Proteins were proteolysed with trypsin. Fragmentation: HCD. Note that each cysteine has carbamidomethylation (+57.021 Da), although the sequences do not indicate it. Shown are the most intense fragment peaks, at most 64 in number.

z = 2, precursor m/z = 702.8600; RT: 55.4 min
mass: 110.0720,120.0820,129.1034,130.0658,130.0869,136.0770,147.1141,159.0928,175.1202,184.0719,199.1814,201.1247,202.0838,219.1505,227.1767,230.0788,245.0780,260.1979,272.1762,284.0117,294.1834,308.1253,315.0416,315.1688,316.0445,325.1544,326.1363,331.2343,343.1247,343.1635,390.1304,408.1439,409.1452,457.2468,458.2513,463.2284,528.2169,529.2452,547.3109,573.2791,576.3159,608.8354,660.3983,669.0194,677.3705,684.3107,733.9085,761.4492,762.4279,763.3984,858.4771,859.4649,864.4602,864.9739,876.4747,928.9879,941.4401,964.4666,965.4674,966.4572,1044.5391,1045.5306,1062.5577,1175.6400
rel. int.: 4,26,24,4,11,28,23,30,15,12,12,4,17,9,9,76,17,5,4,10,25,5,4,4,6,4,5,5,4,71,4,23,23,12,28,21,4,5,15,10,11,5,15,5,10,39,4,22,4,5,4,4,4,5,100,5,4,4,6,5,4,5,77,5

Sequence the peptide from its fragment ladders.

Precursor m/z = 702.8600, charge = 2+, neutral mass = 1403.705 Da.

y ladder, starting at 19.018 for water plus a proton, read from the C-terminus:
y1 147.1141: +128.0963 = K
y2 260.1979: +113.0838 = L/I
y3 331.2343: +71.0364 = A
y5 547.3109: +216.0766 = a gap that fits D + T, or E + S (order open)
y6 660.3983: +113.0874 = L/I
y7 761.4492: +101.0509 = T
y8 876.4747: +115.0255 = perhaps D
y9 1062.5577: +186.0830 = W
y10 1175.6400: +113.0823 = L/I
Taking the last y ion from MH+ leaves 229.07 = a gap that fits D + N (order open)

Beginning at a proton (1.007), read the b ions from the N-terminus:
b2 230.0788: +229.0715 = a gap that fits D + N (order open)
b3 343.1635: +113.0847 = L/I
b4 529.2452: +186.0817 = W

Combined: {229.0715}LW{115.0255}TL{216.0766}ALK. These steps give only the mass of each gap. Mass does not tell L from I, so L stands for either.

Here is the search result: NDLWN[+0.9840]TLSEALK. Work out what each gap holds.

Gap 229.0715 -> ND (229.070)
Gap 115.0255 -> N[+0.9840] (115.027)
Gap 216.0766 -> SE (216.075)
The whole peptide comes to 1403.693 Da, against 1403.705 measured.

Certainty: very strong
Assignments: y1 (147.1141) | y2 (260.1979) | y3 (331.2343) | y5 (547.3109) | y6 (660.3983) | y7 (761.4492) | y8 (876.4747) | y9 (1062.5577) | y10 (1175.6400) | b2 (230.0788) | b3 (343.1635) | b4 (529.2452) | y1-18 (129.1034) | y1-17 (130.0869) | y9-18 (1044.5391) | y9-17 (1045.5306) | b3-18 (325.1544) | b3-17 (326.1363) | a2 (202.0838) | a3 (315.1688) | int. LS (201.1247) | imm. W (159.0928)